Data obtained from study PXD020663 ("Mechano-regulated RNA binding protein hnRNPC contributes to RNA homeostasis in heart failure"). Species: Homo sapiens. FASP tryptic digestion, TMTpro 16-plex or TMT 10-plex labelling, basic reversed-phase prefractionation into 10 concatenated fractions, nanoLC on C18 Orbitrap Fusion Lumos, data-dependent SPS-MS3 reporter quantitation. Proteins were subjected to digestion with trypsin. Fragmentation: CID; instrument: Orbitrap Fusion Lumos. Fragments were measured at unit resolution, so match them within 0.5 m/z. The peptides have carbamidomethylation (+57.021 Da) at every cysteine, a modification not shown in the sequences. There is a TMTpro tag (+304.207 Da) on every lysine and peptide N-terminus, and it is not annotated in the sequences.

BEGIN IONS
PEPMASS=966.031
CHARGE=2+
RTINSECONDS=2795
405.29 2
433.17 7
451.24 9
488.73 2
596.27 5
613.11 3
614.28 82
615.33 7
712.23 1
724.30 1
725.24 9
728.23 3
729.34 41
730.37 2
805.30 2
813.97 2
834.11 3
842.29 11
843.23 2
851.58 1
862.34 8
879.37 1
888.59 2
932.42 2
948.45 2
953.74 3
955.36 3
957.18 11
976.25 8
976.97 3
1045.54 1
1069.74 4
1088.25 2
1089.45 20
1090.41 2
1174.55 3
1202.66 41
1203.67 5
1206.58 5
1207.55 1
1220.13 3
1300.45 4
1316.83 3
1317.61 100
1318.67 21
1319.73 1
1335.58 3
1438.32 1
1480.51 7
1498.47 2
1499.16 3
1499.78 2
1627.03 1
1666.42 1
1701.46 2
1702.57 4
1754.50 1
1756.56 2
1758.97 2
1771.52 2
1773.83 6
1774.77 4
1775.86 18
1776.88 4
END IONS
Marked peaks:
mz,ion
451.24,y1 +K
614.28,y2 +Y
729.34,y3 +N(deam)
842.29,y4 +I
955.36,y5 +I
1206.58,y7 +HN
1335.58,y8 +E
725.24,b3 +QYE
862.34,b4 +H
976.25,b5 +N
1089.45,b6 +I
1202.66,b7 +I
1317.61,b8 +N(deam)
1480.51,b9 +Y
1300.45,b8-NH3
405.29,a1
1174.55,a7
957.18,prec-H2O^2
615.33,y2 13C
730.37,y3 13C
843.23,y4 13C
1090.41,b6 13C
1203.67,b7 13C
1207.55,y7 13C
1318.67,b8 13C
Candidate: QYEHNIIN(deam)YK (0.99)
Mods: deamidation on N8
Formula: C76[13C]14H137N17[15N]4O25
Share of listed intensity explained: 79%
Backbone bonds with an ion: 8 of 9
From protein: Alpha-actinin-2 (ACTN2, P35609)
Protein positions: 680-689
Neutral mass: 1930.047 Da
Residues whose order the peaks leave open: Q1-Y2